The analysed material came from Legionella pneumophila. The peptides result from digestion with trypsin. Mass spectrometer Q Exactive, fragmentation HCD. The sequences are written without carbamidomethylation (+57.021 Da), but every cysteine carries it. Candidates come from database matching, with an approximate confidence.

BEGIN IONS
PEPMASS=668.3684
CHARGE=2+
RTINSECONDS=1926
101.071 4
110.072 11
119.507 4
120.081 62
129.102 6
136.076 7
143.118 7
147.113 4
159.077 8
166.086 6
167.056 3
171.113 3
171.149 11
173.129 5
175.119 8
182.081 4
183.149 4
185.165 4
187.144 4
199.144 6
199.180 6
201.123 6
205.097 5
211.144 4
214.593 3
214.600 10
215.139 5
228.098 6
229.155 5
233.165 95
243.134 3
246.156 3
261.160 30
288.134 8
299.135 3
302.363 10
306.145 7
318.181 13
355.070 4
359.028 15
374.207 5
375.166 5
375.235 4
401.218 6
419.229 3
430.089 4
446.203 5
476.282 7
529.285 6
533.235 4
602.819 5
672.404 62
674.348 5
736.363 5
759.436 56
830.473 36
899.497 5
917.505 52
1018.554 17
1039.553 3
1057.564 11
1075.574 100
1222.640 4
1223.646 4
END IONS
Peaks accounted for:
- y1, 175.119
- y3, 375.235
- y4, 476.282
- y6, 672.404
- y7, 759.436
- y8, 830.473
- y9, 917.505
- y10, 1018.554
- y11, 1075.574
- y12, 1222.640
- b2, 261.160
- b3, 318.181
- b4, 419.229
- y9-H2O, 899.497
- y11-H2O, 1057.564
- y11-H2O 2+, 529.285
- y12-H2O 2+, 602.819
- b4-H2O, 401.218
- a2, 233.165
- internal GT, 159.077
- internal VT-CO, 173.129
- internal VT, 201.123
- internal FG, 205.097
- internal FGT-H2O, 288.134
- internal FGT, 306.145
- imm(F), 120.081
- y12 isotope, 1223.646
First choice: LFGTSASPVTSLR (almost certain, 99%)
Modified residues: none
Molecular formula: C59H98N16O19
Calculated monoisotopic mass: 1334.7194 Da
Error: +2.1 ppm
Backbone bonds with an ion: 10 of 12
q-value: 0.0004
Precursor neutral mass: 1334.722 Da
Residues the ladder does not order: P8-V9, S11-L12